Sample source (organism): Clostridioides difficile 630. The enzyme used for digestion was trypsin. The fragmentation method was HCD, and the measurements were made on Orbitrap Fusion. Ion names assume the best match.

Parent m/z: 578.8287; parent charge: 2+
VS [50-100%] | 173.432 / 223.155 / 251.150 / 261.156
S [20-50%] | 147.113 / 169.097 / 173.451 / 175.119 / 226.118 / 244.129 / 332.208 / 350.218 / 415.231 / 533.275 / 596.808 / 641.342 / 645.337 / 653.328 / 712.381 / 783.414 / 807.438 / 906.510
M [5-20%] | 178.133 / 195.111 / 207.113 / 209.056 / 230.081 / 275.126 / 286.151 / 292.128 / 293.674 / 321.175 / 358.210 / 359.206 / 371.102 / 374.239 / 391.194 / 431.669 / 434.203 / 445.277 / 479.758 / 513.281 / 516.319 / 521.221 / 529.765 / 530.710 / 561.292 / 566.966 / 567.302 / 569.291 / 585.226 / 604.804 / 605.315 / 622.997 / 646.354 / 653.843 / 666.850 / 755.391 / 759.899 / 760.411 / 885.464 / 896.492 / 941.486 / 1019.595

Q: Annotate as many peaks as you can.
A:
147.113	y1
261.156	y2
374.239	y3
445.277	y4
516.319	y5
807.438	y7
906.510	y8
1019.595	y9
251.150	b2
350.218	b3
513.281	b4
641.342	b5
321.175	b5²⁺
712.381	b6
783.414	b7
896.492	b8
244.129	y2-NH3
332.208	b3-H2O
223.155	a2
292.128	int(YQ)
434.203	int(YQAA)

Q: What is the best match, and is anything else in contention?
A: HLVYQAAINK
Conf.: 0.99

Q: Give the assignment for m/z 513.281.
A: The ion observed at m/z 513.281 is b4. It represents the first 4 residues (HLVY), charge 1+.